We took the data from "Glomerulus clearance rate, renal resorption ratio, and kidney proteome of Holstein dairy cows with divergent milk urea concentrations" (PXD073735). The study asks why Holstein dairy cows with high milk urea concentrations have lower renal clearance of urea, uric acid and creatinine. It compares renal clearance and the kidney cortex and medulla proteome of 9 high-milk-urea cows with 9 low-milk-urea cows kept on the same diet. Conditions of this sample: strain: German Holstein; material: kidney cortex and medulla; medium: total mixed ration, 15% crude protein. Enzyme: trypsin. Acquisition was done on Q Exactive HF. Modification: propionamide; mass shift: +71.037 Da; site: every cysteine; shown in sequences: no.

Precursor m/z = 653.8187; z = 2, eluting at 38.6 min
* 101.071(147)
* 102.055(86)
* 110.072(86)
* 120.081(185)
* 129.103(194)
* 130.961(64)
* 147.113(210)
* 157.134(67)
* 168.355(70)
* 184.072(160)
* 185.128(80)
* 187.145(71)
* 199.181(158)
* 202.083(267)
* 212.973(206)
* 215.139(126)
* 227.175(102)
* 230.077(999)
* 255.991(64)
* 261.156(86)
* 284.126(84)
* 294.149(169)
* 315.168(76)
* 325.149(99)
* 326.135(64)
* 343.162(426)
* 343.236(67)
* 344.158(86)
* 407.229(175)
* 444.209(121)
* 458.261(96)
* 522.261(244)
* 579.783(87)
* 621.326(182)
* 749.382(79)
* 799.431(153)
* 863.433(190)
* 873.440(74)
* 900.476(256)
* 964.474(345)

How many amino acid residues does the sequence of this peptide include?
The peptide is 11 residues long.

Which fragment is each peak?
147.11 is y1; 294.15 is y2; 407.23 is y3; 522.26 is y4; 621.33 is y5; 749.38 is y6; 863.43 is y7; 964.47 is y8; 230.08 is b2; 343.16 is b3; 444.21 is b4; 129.10 is y1-18; 343.24 is y3-64; 458.26 is y4-64; 799.43 is y7-64; 900.48 is y8-64; 325.15 is b3-18; 326.14 is b3-17; 202.08 is a2; 315.17 is a3; 187.15 is internal-IT-28; 215.14 is internal-IT; 344.16 is internal-TNQ; 101.07 is Imm-Q

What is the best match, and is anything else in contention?
* NDITNQVDLM[Oxidation]K | 99%

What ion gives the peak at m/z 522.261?
m/z 522.261 corresponds to y4, i.e. the last 4 residues (DLMK), charge 1+.

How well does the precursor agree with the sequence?
theoretical_mz=653.8190; error=-0.5 ppm.

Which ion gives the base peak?
m/z 230.077 is assigned as b2, that is, the first 2 residues (ND), charge 1+.